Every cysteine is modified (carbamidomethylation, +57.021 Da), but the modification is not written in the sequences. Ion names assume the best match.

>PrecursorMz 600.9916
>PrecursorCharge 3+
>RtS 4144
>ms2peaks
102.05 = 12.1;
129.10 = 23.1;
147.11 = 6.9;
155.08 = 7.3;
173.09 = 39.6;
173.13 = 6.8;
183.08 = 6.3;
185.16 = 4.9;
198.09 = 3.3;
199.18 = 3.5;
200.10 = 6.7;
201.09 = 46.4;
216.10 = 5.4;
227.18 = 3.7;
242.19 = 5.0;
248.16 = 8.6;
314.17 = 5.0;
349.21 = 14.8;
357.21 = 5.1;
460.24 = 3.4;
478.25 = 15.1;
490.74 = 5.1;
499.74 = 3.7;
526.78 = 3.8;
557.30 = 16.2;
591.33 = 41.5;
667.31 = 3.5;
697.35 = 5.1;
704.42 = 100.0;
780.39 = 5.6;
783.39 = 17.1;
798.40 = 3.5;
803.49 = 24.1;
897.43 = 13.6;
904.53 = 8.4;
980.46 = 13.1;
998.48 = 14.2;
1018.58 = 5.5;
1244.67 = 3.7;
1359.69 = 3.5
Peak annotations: 147.11 [y_1 +K] | 248.16 [y_2 +T] | 349.21 [y_3 +T] | 478.25 [y_4 +E] | 591.33 [y_5 +L] | 704.42 [y_6 +I] | 803.49 [y_7 +V] | 904.53 [y_8 +T] | 1018.58 [y_9 +N] | 1244.67 [y_11 +PE] | 1359.69 [y_12 +D] | 201.09 [b_2 +AE] | 314.17 [b_3 +I] | 557.30 [b_5 +KD] | 783.39 [b_7 +PE] | 897.43 [b_8 +N] | 998.48 [b_9 +T] | 499.74 [b_9^2] | 129.10 [y_1-H2O] | 460.24 [y_4-H2O] | 183.08 [b_2-H2O] | 980.46 [b_9-H2O] | 490.74 [b_9-H2O^2] | 173.09 [a_2] | 198.09 [internal-NT-H2O] | 199.18 [internal-IL-CO] | 216.10 [internal-NT] | 227.18 [internal-IL] | 242.19 [internal-IK] | 357.21 [internal-IKD] | 102.05 [imm. E]
Candidate peptides:
* AEIKDPENTVILETTK, probability 99%
Modifications: none
Calculated monoisotopic mass: 1799.9517 Da
Bond coverage: 13 of 15
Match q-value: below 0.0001
Observed mass: 1799.953 Da
Stretches of unproven order: A1-E2, P6-E7

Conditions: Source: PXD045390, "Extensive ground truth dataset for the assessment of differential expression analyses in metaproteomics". Enzyme used for proteolysis: trypsin. Acquisition: HCD on Orbitrap Exploris 480.